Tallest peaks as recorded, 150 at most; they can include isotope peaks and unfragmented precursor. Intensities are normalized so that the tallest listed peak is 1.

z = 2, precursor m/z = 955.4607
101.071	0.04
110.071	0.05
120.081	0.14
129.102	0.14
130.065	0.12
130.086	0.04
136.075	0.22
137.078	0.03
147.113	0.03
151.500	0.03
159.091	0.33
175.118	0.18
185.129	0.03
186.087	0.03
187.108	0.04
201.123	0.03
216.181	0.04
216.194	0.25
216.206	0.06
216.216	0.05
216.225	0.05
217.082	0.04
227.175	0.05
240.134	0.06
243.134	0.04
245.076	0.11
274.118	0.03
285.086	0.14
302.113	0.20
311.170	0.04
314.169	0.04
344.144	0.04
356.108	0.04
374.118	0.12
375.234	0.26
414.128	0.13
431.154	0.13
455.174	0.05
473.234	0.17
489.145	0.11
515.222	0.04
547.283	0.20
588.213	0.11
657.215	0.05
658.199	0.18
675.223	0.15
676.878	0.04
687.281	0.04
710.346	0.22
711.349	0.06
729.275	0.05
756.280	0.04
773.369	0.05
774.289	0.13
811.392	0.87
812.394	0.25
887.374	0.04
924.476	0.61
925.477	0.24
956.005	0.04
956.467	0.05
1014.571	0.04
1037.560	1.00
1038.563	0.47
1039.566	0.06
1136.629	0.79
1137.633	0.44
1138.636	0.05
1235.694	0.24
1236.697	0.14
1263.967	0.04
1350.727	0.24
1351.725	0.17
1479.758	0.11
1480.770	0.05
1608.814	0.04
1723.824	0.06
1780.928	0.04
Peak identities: y1 +R = 175.118, y9 = 1136.629, y10 +V = 1235.694, y11 +D = 1350.727, y12 +Q(deam) = 1479.758, b2 +DE = 245.076, b3 +E = 374.118, b6 +GQ(deam)D = 675.223, b7 +V = 774.289, b8 +L = 887.374, b3-18 = 356.108, b7-18 = 756.280, a2 = 217.082, internal Q(deam)DV = 344.144, Imm-F = 120.081, y9 isotope = 1137.633, y9 2nd isotope = 1138.636, y10 isotope = 1236.697, y11 isotope = 1351.725, y12 isotope = 1480.770
First choice: DEEGQ(deam)DVLLFVDNIFR (98%)
PTMs: deamidation on Q5
Molecular formula: C85H128N20O30
Theoretical neutral mass: 1908.9105 Da
Error: -1.9 ppm
Bonds covered: 8 of 15

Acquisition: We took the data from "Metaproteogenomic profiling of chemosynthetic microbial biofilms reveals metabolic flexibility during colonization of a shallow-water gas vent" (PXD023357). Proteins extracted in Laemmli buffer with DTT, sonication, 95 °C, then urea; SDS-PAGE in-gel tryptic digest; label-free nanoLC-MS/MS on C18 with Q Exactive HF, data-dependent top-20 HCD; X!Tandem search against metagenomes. Digestion of the proteins employed trypsin.